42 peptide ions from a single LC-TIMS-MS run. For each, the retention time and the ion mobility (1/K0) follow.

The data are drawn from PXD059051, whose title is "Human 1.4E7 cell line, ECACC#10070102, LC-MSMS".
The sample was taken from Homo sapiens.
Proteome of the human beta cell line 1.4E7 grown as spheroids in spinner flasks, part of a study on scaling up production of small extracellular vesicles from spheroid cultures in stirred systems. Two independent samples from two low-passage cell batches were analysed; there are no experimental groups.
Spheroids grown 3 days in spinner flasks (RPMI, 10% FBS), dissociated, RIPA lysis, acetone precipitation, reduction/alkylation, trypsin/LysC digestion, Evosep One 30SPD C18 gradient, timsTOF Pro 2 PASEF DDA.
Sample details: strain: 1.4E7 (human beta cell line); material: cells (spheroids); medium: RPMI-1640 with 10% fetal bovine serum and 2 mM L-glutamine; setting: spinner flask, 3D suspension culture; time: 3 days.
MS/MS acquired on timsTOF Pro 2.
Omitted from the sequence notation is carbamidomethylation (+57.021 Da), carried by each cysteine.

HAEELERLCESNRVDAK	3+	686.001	12.8	0.905
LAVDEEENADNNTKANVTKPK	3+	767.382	10.2	0.963
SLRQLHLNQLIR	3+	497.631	26.1	0.771
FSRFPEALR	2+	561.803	20.9	0.883
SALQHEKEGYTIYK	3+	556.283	12.1	0.790
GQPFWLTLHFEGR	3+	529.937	38.7	0.784
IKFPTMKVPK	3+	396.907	21.8	0.758
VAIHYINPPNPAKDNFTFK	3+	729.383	28.9	0.907
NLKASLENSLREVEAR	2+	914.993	30.2	1.176
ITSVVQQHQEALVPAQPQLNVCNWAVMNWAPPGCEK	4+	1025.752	40.5	1.153
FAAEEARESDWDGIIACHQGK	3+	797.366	26.7	1.013
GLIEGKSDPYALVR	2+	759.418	25.4	1.051
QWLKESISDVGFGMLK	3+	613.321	36.9	0.872
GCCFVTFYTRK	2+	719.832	24.9	0.996
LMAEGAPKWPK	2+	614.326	19.0	0.945
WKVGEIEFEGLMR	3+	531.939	37.0	0.795
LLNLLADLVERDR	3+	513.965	41.9	0.810
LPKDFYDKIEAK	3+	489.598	20.9	0.763
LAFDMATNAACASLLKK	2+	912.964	32.7	1.192
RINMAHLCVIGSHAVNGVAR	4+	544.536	22.8	0.876
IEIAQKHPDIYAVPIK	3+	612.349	24.7	0.912
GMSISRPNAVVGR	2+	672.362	15.6	0.954
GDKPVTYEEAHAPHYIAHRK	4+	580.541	9.3	0.826
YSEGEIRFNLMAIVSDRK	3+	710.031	36.9	0.951
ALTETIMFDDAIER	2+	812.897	35.6	1.050
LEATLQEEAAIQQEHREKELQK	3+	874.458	18.4	1.065
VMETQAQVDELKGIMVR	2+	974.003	31.7	1.187
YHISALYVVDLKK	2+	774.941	29.1	1.061
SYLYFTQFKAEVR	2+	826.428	32.8	1.069
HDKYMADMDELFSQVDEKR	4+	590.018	33.0	0.868
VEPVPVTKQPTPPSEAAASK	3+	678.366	15.1	0.851
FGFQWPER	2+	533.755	33.8	0.813
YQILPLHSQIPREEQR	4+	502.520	23.7	0.845
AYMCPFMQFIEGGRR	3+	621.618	39.5	0.862
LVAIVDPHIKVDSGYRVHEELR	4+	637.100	25.9	0.896
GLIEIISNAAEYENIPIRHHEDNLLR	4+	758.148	39.3	0.916
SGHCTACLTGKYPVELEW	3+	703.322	33.5	0.849
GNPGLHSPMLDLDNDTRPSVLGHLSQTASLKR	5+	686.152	31.4	0.914
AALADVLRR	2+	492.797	21.0	0.832
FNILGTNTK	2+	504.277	25.2	0.820
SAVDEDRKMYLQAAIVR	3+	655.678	25.0	0.869
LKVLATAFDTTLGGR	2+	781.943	32.1	1.063